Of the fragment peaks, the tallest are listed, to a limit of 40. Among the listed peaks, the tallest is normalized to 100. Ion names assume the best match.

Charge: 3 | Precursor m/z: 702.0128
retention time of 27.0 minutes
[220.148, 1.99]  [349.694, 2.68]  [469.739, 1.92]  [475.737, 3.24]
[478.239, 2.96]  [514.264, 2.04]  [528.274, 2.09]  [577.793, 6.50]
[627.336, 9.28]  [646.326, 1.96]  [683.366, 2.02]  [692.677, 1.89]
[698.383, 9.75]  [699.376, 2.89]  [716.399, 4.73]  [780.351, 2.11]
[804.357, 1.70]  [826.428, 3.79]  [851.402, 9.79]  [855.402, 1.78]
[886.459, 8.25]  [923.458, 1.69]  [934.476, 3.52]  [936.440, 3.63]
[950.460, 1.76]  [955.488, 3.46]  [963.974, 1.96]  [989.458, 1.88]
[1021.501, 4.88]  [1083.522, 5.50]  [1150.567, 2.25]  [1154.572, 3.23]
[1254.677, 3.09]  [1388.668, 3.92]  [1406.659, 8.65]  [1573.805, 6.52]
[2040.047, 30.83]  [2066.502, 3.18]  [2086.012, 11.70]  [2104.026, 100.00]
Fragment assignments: 349.694 b6++, 469.739 b8-NH3++, 475.737 y8++, 478.239 b8++, 514.264 b4, 577.793 b10++, 627.336 b5, 698.383 b6, 780.351 y6, 826.428 b7, 851.402 y7, 950.460 y8, 955.488 b8, 1021.501 y9, 1083.522 b9, 1154.572 b10, 1388.668 y12-H2O, 1406.659 y12, 2104.026 p
Best hit: RDLELAQEQAVANM(ox)RESK
ID confidence: 90%
Formula: C85H146N28O32S; Precursor error: -10.1 ppm; Intensity explained: 65%; Bond coverage: 9 of 17; Measured neutral mass: 2103.017 Da; Order taken from the database: R1-E4, N13-K18

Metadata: Protease: trypsin. MS used: timsTOF Pro.